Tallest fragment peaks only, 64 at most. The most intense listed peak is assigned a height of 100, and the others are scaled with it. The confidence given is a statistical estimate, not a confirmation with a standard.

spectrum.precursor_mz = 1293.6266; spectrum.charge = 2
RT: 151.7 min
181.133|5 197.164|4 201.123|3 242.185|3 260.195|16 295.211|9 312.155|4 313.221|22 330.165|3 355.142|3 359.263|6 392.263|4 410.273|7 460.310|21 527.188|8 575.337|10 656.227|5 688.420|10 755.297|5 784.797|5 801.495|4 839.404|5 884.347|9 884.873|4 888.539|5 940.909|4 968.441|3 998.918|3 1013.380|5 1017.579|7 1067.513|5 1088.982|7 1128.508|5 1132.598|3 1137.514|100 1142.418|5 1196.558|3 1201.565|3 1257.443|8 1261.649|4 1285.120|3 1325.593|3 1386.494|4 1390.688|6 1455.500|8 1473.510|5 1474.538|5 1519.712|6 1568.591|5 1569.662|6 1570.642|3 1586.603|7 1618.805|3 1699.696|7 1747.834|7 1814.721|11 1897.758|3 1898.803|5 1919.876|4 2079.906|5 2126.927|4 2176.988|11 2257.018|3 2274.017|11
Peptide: KAIPPGCGDEVEEEDESILDTVIK - 99%
PTMs: none | Formula: C110H180N26O43S | Calculated mass: 2585.2418 Da | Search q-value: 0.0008 | Protein's organism: Macaca mulatta | Precursor neutral mass: 2585.239 Da | Order not fixed by the main ion series: K1-I3, G6-C7, G8-D9, I23-K24
Assignments:
181.133|5(?) 197.164|4(?) 201.123|3(internal SI) 242.185|3(y2-H2O) 260.195|16(y2) 295.211|9(b3-H2O) 312.155|4(internal ESI-H2O) 313.221|22(b3) 330.165|3(internal ESI) 355.142|3(internal PPGC) 359.263|6(y3) 392.263|4(b4-H2O) 410.273|7(b4) 460.310|21(y4) 527.188|8(internal PPGCGD) 575.337|10(y5) 656.227|5(?) 688.420|10(y6) 755.297|5(?) 784.797|5(?) 801.495|4(y7) 839.404|5(b9) 884.347|9(?) 884.873|4(?) 888.539|5(y8) 940.909|4(b18-H2O^2) 968.441|3(b10) 998.918|3(?) 1013.380|5(?) 1017.579|7(y9) 1067.513|5(b11) 1088.982|7(y20^2) 1128.508|5(y21-H2O^2) 1132.598|3(y10) 1137.514|100(y21^2) 1142.418|5(?) 1196.558|3(b12) 1201.565|3(?) 1257.443|8(?) 1261.649|4(y11) 1285.120|3(parent-NH3^2) 1325.593|3(b13) 1386.494|4(?) 1390.688|6(y12) 1455.500|8(?) 1473.510|5(?) 1474.538|5(?) 1519.712|6(y13) 1568.591|5(?) 1569.662|6(b15) 1570.642|3(?) 1586.603|7(?) 1618.805|3(y14) 1699.696|7(?) 1747.834|7(y15) 1814.721|11(?) 1897.758|3(?) 1898.803|5(b18) 1919.876|4(y17) 2079.906|5(y19) 2126.927|4(b20) 2176.988|11(y20) 2257.018|3(y21-NH3) 2274.017|11(y21)

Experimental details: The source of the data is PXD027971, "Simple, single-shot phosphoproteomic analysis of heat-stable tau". The study's record names Macaca mulatta and Rattus norvegicus. Experimental condition: material: dorsolateral prefrontal cortex; time: 15.5 years of age; age group: young; extract: heat-stable fraction, total lysate (unenriched). Digested with trypsin. MS/MS acquired on Q Exactive.